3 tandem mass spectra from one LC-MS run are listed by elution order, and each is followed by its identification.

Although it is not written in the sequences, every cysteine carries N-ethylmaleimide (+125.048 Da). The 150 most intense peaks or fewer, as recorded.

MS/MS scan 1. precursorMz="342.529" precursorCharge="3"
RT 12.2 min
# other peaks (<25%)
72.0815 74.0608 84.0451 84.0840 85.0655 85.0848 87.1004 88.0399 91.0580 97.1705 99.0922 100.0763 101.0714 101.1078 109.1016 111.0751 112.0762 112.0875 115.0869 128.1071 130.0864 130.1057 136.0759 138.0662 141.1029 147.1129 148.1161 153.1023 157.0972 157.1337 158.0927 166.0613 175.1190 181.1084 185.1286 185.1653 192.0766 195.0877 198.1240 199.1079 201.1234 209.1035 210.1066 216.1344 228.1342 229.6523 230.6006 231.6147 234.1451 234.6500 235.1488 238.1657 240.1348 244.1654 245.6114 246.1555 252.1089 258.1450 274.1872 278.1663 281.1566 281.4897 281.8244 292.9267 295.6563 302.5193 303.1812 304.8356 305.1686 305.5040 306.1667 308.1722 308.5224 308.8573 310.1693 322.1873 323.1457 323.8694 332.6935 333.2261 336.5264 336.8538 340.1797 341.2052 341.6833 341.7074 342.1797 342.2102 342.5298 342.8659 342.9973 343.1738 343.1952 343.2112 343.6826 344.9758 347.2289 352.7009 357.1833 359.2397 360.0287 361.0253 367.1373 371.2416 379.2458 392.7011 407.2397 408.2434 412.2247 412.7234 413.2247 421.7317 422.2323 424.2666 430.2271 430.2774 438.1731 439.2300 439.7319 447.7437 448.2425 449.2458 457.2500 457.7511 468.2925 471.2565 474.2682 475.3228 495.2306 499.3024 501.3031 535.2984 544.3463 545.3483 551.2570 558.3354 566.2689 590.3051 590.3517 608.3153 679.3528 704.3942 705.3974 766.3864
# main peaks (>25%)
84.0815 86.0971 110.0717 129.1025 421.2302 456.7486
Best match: LAHNDKISK [near certain, 99%]
Theoretical neutral mass: 1024.5665 Da
Matched intensity: 66%
Backbone bonds with an ion: 8 of 8
Fragment matches: 147.1129 y1, 74.0608 y1 2+, 234.1451 y2, 347.2289 y3, 475.3228 y4, 238.1657 y4 2+, 590.3517 y5, 704.3942 y6, 352.7009 y6 2+, 421.2302 y7 2+, 281.1566 y7 3+, 456.7486 y8 2+, 304.8356 y8 3+, 185.1286 b2, 322.1873 b3, 551.2570 b5, 679.3528 b6, 340.1797 b6 2+, 129.1025 y1-H2O, 130.0864 y1-NH3, 216.1344 y2-H2O, 229.6523 y4-NH3 2+, 412.2247 y7-H2O 2+, 447.7437 y8-H2O 2+, 157.1337 a2, 336.5264 parent-H2O 3+, 336.8538 parent-NH3 3+, 342.5298 parent 3+, 181.1084 internal AH-CO, 201.1234 internal IS, 209.1035 internal AH, 252.1089 internal HN, 323.1457 internal AHN, 367.1373 internal HND, 438.1731 internal AHND, 471.2565 internal NDKI, 495.2306 internal HNDK, 84.0815 immonium K-NH3, 86.0971 immonium L/I, 88.0399 immonium D, 101.1078 immonium K, 110.0717 immonium H, 85.0848 immonium K-NH3 iso1, 87.1004 immonium L/I iso1, 111.0751 immonium H iso1, 130.1057 y1-H2O iso1, 148.1161 y1 iso1, 210.1066 internal AH iso1, 235.1488 y2 iso1, 281.4897 y7 3+ iso1, 281.8244 y7 3+ iso2, 305.1686 y8 3+ iso1, 305.5040 y8 3+ iso2, 342.8659 parent 3+ iso1, 412.7234 y7-H2O 2+ iso1, 413.2247 y7-H2O 2+ iso2, 421.7317 y7 2+ iso1, 422.2323 y7 2+ iso2, 448.2425 y8-H2O 2+ iso1, 457.2500 y8 2+ iso1, 457.7511 y8 2+ iso2, 705.3974 y6 iso1

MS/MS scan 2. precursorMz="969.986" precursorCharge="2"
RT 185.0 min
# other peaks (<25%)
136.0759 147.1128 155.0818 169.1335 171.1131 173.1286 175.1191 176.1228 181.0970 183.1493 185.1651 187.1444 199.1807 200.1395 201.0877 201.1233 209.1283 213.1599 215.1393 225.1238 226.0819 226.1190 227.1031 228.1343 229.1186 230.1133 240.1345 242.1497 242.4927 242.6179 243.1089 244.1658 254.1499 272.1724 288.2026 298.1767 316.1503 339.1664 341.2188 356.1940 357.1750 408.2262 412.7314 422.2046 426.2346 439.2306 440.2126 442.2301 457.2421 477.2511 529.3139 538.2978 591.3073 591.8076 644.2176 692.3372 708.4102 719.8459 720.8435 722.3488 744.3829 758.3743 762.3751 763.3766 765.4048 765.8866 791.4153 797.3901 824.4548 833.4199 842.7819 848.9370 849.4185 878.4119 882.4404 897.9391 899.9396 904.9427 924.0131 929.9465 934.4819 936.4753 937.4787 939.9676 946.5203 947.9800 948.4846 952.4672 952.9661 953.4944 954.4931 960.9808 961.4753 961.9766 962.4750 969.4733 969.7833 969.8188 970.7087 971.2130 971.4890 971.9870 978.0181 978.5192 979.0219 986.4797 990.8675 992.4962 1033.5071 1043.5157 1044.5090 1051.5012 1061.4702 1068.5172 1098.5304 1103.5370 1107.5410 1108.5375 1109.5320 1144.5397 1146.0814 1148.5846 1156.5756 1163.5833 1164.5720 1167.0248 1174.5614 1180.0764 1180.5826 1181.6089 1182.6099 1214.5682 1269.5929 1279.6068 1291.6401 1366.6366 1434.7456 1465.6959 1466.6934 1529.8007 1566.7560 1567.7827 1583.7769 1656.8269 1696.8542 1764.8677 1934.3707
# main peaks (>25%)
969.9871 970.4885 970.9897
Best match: NQLTVSDLDEFFAQRR [near certain, 99%]
Theoretical neutral mass: 1937.9595 Da
Matched intensity: 79%
Backbone bonds with an ion: 9 of 15
Taxon: Drosophila melanogaster
Fragment matches: 175.1191 y1, 824.4548 y6, 953.4944 y7, 1068.5172 y8, 1181.6089 y9, 591.3073 y9 2+, 692.3372 y11 2+, 1583.7769 y13, 1696.8542 y14, 848.9370 y14 2+, 243.1089 b2, 356.1940 b3, 457.2421 b4, 758.3743 b7, 986.4797 b9, 1764.8677 b15, 936.4753 y7-NH3, 1051.5012 y8-NH3, 1163.5833 y9-H2O, 1164.5720 y9-NH3, 1279.6068 y10-NH3, 1366.6366 y11-NH3, 1465.6959 y12-NH3, 1566.7560 y13-NH3, 226.0819 b2-NH3, 339.1664 b3-NH3, 439.2306 b4-H2O, 440.2126 b4-NH3, 538.2978 b5-H2O, 960.9808 parent-H2O 2+, 961.4753 parent-NH3 2+, 969.9871 parent 2+, 173.1286 internal TV-CO, 187.1444 internal LT-CO, 201.1233 internal TV, 215.1393 internal LT, 229.1186 internal DL, 242.1497 internal QL, 316.1503 internal SDL, 176.1228 y1 iso1, 591.8076 y9 2+ iso1, 937.4787 y7-NH3 iso1, 954.4931 y7 iso1, 961.9766 parent-NH3 2+ iso1, 962.4750 parent-NH3 2+ iso2, 970.4885 parent 2+ iso1, 970.9897 parent 2+ iso2, 971.4890 parent 2+ iso3, 1182.6099 y9 iso1, 1466.6934 y12-NH3 iso1

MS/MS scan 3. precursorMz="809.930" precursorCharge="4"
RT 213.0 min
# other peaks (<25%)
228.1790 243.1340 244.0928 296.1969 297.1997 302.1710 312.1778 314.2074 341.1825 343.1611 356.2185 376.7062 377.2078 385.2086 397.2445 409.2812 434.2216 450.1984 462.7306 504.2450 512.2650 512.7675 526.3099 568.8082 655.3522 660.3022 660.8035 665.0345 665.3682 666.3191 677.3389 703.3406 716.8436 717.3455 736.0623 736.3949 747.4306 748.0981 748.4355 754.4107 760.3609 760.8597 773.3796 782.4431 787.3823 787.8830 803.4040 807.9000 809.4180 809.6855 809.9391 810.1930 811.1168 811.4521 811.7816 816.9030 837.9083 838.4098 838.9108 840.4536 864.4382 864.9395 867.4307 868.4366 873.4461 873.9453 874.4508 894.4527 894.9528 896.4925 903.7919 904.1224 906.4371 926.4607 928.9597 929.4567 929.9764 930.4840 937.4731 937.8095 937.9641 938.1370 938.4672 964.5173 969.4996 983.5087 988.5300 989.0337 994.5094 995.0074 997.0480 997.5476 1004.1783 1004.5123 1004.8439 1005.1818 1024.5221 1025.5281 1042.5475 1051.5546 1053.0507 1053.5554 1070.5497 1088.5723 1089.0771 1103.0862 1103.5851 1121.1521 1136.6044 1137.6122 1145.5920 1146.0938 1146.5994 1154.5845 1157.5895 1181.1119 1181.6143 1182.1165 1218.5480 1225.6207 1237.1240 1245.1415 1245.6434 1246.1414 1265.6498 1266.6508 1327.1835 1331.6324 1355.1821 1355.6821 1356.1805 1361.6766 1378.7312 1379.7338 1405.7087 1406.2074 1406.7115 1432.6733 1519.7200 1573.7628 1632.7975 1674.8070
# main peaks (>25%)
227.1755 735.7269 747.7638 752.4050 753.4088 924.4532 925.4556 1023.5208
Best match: IISITGYQANAEAARDAILEIVGDPETLHR [near certain, 99%]
Theoretical neutral mass: 3235.6837 Da
Matched intensity: 63%
Backbone bonds with an ion: 21 of 29
Taxon: Drosophila melanogaster
Fragment matches: 312.1778 y2, 526.3099 y4, 655.3522 y5, 752.4050 y6, 376.7062 y6 2+, 867.4307 y7, 434.2216 y7 2+, 924.4532 y8, 462.7306 y8 2+, 1023.5208 y9, 512.2650 y9 2+, 1136.6044 y10, 568.8082 y10 2+, 1265.6498 y11, 1378.7312 y12, 988.5300 y18 2+, 1053.0507 y19 2+, 1088.5723 y20 2+, 1145.5920 y21 2+, 1181.1119 y22 2+, 1245.1415 y23 2+, 1355.1821 y25 2+, 903.7919 y25 3+, 1405.7087 y26 2+, 937.4731 y26 3+, 1004.1783 y28 3+, 227.1755 b2, 314.2074 b3, 873.4461 b17 2+, 906.4371 y8-H2O, 296.1969 b3-H2O, 409.2812 b4-H2O, 864.4382 b17-H2O 2+, 864.9395 b17-NH3 2+, 243.1340 internal LE, 302.1710 internal SIT, 343.1611 internal AEAA, 356.2185 internal ILE, 385.2086 internal IVGD, 450.1984 internal TGYQ, 228.1790 b2 iso1, 297.1997 b3-H2O iso1, 377.2078 y6 2+ iso1, 512.7675 y9 2+ iso1, 753.4088 y6 iso1, 754.4107 y6 iso2, 868.4366 y7 iso1, 873.9453 b17 2+ iso1, 874.4508 b17 2+ iso2, 904.1224 y25 3+ iso1, 925.4556 y8 iso1, 926.4607 y8 iso2, 937.8095 y26 3+ iso1, 938.1370 y26 3+ iso2, 938.4672 y26 3+ iso3, 989.0337 y18 2+ iso1, 1004.5123 y28 3+ iso1, 1004.8439 y28 3+ iso2, 1005.1818 y28 3+ iso3, 1024.5221 y9 iso1, 1025.5281 y9 iso2, 1053.5554 y19 2+ iso1, 1089.0771 y20 2+ iso1, 1137.6122 y10 iso1, 1146.0938 y21 2+ iso1, 1146.5994 y21 2+ iso2, 1181.6143 y22 2+ iso1, 1182.1165 y22 2+ iso2, 1245.6434 y23 2+ iso1, 1246.1414 y23 2+ iso2, 1266.6508 y11 iso1, 1355.6821 y25 2+ iso1, 1356.1805 y25 2+ iso2, 1379.7338 y12 iso1, 1406.2074 y26 2+ iso1, 1406.7115 y26 2+ iso2

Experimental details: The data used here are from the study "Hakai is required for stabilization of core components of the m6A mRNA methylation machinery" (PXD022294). The sample was sourced from Drosophila melanogaster. The study asks how the E3 ubiquitin ligase Hakai contributes to the m6A mRNA methyltransferase complex in Drosophila S2R+ cells. Proteome analyses compared Hakai-depleted cells with lacZ dsRNA control cells using SILAC forward and reverse label swaps, and label-free proteomes were acquired for control knockdowns. Experimental condition: strain: S2R+; material: cells; genotype: control knockdown (lacZ dsRNA). Digestion was done with trypsin. Recorded with HCD fragmentation (instrument: Q Exactive Plus).